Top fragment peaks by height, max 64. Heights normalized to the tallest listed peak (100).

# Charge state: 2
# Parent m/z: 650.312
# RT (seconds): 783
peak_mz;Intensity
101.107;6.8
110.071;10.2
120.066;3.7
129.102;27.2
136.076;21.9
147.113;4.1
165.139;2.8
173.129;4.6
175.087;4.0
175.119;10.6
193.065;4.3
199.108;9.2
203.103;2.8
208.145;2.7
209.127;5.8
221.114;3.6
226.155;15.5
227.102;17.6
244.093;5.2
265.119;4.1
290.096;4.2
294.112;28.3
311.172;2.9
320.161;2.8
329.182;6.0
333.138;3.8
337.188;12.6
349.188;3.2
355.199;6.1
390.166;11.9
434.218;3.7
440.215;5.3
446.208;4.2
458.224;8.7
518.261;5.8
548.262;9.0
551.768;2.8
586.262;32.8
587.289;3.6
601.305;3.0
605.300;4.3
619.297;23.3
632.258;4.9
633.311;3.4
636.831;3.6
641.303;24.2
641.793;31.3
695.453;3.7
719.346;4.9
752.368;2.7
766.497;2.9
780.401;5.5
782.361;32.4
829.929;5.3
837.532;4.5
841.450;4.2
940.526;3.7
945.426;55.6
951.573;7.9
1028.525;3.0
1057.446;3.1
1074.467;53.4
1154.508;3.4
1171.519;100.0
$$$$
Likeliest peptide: KPEYYANMQR
Conf.: 99%
Theoretical neutral mass: 1298.6078 Da | Bond coverage: 8 of 9 | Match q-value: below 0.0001 | Source protein: histidine kinase (Amuc_1727, B2UMI9) | Residues: 355-364 | Precursor neutral mass: 1298.609 Da
Fragment matches: y1 at 175.119; y3 at 434.218; y4 at 548.262; y5 at 619.297; y6 at 782.361; y7 at 945.426; y8 at 1074.467; y9 at 1171.519; y9 2+ at 586.262; b2 at 226.155; b3 at 355.199; b4 at 518.261; b6 at 752.368; y8-NH3 at 1057.446; b2-H2O at 208.145; b2-NH3 at 209.127; b3-H2O at 337.188; a1 at 101.107; p-H2O 2+ at 641.303; p-NH3 2+ at 641.793; int(PE-CO) at 199.108; int(PE) at 227.102; int(PEY) at 390.166; imm Y at 136.076

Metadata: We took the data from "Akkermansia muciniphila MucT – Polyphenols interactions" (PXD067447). Taxonomy: Akkermansia muciniphila ATCC BAA-835. Experimental condition: strain: MucT (ATCC BAA-835); material: cells; medium: basal medium; treatment: vehicle control; time: 12 h. The sample was digested using trypsin. Acquisition details: instrument Orbitrap Exploris 480, fragmentation HCD.